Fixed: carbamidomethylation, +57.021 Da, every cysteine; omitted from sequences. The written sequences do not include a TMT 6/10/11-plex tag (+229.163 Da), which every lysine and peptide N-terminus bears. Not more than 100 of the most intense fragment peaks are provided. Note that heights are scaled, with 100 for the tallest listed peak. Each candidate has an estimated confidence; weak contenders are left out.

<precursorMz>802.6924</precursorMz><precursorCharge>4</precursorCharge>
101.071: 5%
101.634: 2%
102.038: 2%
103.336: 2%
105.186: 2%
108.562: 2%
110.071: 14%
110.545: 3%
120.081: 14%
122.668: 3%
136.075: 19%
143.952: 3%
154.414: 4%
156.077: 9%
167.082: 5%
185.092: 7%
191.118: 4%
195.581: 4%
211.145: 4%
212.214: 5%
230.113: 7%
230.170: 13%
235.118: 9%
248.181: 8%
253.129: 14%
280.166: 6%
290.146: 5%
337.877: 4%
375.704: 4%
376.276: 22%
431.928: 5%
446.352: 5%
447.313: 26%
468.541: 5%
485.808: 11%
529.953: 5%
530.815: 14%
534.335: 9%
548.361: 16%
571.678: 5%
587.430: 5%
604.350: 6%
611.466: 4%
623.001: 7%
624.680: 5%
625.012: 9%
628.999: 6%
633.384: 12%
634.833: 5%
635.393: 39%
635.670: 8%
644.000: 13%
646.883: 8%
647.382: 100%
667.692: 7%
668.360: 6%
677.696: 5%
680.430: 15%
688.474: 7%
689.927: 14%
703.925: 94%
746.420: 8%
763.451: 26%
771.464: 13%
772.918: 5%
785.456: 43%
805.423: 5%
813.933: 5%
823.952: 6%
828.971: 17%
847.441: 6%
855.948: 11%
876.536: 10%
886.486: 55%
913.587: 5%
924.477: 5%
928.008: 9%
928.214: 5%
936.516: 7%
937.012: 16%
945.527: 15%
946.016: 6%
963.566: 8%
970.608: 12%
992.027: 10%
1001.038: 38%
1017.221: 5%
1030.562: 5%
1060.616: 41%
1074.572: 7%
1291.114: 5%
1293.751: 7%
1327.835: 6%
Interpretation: KTPQGPPEIYSDTQFPSLQSTAK - 0.99
Chemical formula: C136[13C]12H234N31[15N]3O44 | Share of listed intensity explained: 66% | Bond coverage: 20 of 22 | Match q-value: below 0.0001 | Protein's organism: Felis catus | Measured neutral mass: 3206.740 Da | Residues the ladder does not order: P3-Q4, P7-E8
Labelled peaks: y1 376.276, y2 447.313, y3 548.361, y4 635.393, y5 763.451, y6 876.536, y7 963.566, y8 1060.616, y8^2+ 530.815, y9^2+ 604.350, b1 587.430, b2 688.474, b4 913.587, b5 970.608, b5^2+ 485.808, b6^2+ 534.335, b8 1293.751, b8^2+ 647.382, b9^2+ 703.925, b10^2+ 785.456, b11^2+ 828.971, b12^2+ 886.486, b13^2+ 937.012, b14^2+ 1001.038, b15^2+ 1074.572, y5-NH3 746.420, b13-H2O^2+ 928.008, b14-H2O^2+ 992.027, PS-H2O internal 167.082, PS internal 185.092, TQ internal 230.113, imm(Q) 101.071, imm(F) 120.081, imm(Y) 136.075, whole tag 230.170

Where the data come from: Sample organism: Felis catus. Recorded for this sample: material: kidney medulla. Digested with trypsin. The experiment used Orbitrap Fusion Lumos as its mass spectrometer.